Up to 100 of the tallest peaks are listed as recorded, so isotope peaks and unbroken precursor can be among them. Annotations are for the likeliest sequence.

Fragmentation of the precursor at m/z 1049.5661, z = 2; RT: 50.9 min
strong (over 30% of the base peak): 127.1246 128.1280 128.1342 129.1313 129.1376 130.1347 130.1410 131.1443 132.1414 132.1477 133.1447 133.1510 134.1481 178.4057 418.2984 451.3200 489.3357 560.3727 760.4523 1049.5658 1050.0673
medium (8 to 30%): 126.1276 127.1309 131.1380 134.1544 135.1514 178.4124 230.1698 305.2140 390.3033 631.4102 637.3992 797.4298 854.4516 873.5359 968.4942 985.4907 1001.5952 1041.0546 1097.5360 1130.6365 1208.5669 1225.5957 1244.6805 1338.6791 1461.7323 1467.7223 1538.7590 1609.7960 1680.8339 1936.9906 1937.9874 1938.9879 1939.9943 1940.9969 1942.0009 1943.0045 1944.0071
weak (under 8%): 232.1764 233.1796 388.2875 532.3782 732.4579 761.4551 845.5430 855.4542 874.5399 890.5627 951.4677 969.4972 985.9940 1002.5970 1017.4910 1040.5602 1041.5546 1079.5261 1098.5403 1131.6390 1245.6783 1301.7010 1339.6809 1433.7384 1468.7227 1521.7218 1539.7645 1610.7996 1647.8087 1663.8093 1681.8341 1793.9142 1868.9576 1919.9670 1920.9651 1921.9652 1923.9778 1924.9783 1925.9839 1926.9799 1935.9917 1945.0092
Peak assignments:
y1	451.3200
y2	637.3992
y3	797.4298
y4	854.4516
y5	968.4942
y6	1097.5360
y7	1225.5957
y8	1338.6791
y9	1467.7223
y10	1538.7590
y11	1609.7960
y12	1680.8339
b1	418.2984
b2	489.3357
b3	560.3727
b4	631.4102
b5	760.4523
b6	873.5359
b7	1001.5952
b8	1130.6365
b9	1244.6805
b10	1301.7010
b11	1461.7323
b12	1647.8087
y5-17	951.4677
y6-18	1079.5261
y7-17	1208.5669
y10-17	1521.7218
y12-17	1663.8093
a1	390.3033
a3	532.3782
a5	732.4579
a6	845.5430
a11	1433.7384
parent-18^2	1040.5602
parent-17^2	1041.0546
parent^2	1049.5658
cleaved tag	305.2140
tag reporter	126.1276
tag reporter	127.1246
tag reporter	127.1309
tag reporter	128.1280
tag reporter	128.1342
tag reporter	129.1313
tag reporter	129.1376
tag reporter	130.1347
tag reporter	130.1410
tag reporter	131.1380
tag reporter	131.1443
tag reporter	132.1414
tag reporter	132.1477
tag reporter	133.1447
tag reporter	133.1510
tag reporter	134.1481
tag reporter	134.1544
tag reporter	135.1514
b5 13C	761.4551
y4 13C	855.4542
b6 13C	874.5399
y5 13C	969.4972
b7 13C	1002.5970
parent-17^2 13C	1041.5546
parent^2 13C	1050.0673
y6 13C	1098.5403
b8 13C	1131.6390
b9 13C	1245.6783
y8 13C	1339.6809
y9 13C	1468.7227
y10 13C	1539.7645
y11 13C	1610.7996
y12 13C	1681.8341
Putative peptide: (tmtpro)-LAAAELQENGC(cam)WK(tmtpro)
Confidence in the match: near certain
Could also be: none close
PTMs: a TMTpro tag on the N-terminus, carbamidomethylation on C11 and a TMTpro tag on K13
Molecular formula: C80[13C]14H150N20[15N]4O27S
Monoisotopic mass: 2097.1174 Da
Precursor error: +0.1 ppm
Share of listed intensity explained: 79%
Bond coverage: 12 of 12
Source protein: Glucose 1,6-bisphosphate synthase (PGM2L1, Q6PCE3)
Protein positions: 338-350
Measured neutral mass: 2097.118 Da

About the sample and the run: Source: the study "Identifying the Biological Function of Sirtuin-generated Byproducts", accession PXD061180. The sample comes from Homo sapiens. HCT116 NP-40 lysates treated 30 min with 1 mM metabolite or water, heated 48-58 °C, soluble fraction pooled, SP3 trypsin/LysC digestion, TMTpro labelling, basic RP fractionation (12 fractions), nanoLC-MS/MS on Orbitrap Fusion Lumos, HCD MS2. The sample: strain: HCT116; material: cell lysate; extract: soluble fraction after 48-58 °C heat gradient; multiplexed treatments: water control, O-acetyl-ADP-ribose, ADP-ribose, nicotinamide, NAD, AMP (1 mM each). The sample was digested using trypsin. Acquired on Orbitrap Fusion Lumos with HCD.